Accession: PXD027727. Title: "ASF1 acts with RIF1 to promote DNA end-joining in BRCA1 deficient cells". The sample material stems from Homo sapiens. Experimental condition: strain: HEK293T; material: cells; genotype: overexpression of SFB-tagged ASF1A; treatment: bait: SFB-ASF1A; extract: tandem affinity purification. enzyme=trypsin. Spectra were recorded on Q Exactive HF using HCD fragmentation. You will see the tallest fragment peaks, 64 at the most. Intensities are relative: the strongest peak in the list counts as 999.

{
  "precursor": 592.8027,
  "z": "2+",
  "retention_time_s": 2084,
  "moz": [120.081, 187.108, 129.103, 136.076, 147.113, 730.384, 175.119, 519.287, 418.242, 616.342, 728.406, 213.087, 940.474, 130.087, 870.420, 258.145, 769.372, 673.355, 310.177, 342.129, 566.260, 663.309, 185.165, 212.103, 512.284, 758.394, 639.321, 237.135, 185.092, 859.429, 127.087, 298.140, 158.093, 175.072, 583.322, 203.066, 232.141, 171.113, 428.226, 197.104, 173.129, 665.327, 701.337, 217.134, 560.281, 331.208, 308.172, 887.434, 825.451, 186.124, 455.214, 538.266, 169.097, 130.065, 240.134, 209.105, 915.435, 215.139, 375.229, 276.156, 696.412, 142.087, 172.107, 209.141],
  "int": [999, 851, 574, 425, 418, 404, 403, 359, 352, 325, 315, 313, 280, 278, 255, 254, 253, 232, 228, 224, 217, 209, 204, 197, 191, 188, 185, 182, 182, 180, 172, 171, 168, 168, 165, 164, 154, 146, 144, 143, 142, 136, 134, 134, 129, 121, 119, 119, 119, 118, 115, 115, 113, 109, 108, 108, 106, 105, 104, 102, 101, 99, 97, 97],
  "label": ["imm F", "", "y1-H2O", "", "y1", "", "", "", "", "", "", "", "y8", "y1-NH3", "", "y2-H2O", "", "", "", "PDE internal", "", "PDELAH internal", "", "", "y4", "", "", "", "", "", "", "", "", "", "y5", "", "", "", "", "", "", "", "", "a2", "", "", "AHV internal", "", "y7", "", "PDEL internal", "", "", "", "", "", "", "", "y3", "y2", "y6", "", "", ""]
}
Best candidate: FPDELAHVEK
Conf.: confident
Modified residues: none | Chemical formula: C54H81N13O17 | Calculated mass: 1183.5873 Da | Explained intensity: 31% | Bonds covered: 8 of 9 | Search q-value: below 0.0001 | Observed mass: 1183.591 Da | Stretches of unproven order: F1-P2
Probable second peptide in the scan: DVGRPNFEEGGPTSVGR, charge 3, m/z 591.96; its peaks: y1 175.119; y2 232.141; y3 331.208; y4 418.242; b4 428.226; y5 519.287; y6 616.342; b6 639.321; y8 730.384; y9 859.429; b8 915.435